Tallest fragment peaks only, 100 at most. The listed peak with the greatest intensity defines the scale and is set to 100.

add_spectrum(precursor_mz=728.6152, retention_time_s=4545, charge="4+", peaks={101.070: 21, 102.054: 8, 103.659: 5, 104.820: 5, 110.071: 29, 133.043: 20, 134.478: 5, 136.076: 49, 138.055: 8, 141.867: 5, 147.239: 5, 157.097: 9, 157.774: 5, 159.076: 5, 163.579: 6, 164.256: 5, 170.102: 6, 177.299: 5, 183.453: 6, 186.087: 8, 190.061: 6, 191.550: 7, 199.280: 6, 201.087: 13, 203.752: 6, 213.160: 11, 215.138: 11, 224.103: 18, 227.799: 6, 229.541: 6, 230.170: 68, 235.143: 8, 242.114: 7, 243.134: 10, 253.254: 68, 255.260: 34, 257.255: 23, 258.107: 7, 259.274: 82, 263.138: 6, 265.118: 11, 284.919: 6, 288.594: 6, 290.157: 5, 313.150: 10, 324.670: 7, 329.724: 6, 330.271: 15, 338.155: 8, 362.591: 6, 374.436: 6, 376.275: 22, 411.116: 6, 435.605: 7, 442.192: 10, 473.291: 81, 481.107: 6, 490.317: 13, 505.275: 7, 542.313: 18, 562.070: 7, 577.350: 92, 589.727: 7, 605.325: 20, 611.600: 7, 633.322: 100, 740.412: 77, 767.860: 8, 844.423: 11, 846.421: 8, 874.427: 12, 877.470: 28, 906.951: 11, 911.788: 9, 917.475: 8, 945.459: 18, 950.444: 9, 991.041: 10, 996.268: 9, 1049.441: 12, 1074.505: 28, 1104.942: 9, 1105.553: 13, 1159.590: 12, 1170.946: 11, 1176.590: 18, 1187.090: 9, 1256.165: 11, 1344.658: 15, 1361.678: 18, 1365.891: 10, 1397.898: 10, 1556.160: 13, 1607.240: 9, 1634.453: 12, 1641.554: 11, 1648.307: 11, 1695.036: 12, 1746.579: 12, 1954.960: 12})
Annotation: 376.275 = y1; 490.317 = y2; 577.350 = y3; 740.412 = y4; 877.470 = y5; 1105.553 = y8; 1176.590 = y9; 1361.678 = y11; 473.291 = b2; 633.322 = b3; 874.427 = b6; 945.459 = b7; 1074.505 = b8; 330.271 = a1; 605.325 = a3; 917.475 = a7; 159.076 = internal TG; 186.087 = internal GQ; 201.087 = internal AE; 213.160 = internal LV; 215.138 = internal EL-CO; 224.103 = internal PSG-H2O; 235.143 = internal VY-CO; 242.114 = internal PSG; 243.134 = internal EL; 258.107 = internal GAE; 263.138 = internal VY; 265.118 = internal YT; 313.150 = internal PSGA; 442.192 = internal PSGAE; 101.070 = Imm-Q; 102.054 = Imm-E; 110.071 = Imm-H; 133.043 = Imm-C(cam); 136.076 = Imm-Y; 230.170 = intact tag
Ranking:
1. K(+229.16)DC(+57.02)PSGAELVYTGQAGGNHYSNK(+229.16) (secure, 98%)
Theoretical neutral mass: 2910.4336 Da | Precursor error: -0.7 ppm | Share of listed intensity explained: 56% | Bond coverage: 13 of 22 | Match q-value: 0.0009 | Source protein: Short-chain collagen C4-like (MGAL_10B004184, A0A8B6G2I0) | Species: Mytilus galloprovincialis | Precursor neutral mass: 2910.432 Da | Stretches of unproven order: K1-D2, P4-G6, L9-T12, G13-Q14, G16-N18

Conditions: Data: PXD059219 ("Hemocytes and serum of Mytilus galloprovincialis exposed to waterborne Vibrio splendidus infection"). The sample originates from Mytilus galloprovincialis. The digest was prepared with trypsin. Acquired on LTQ Orbitrap Elite.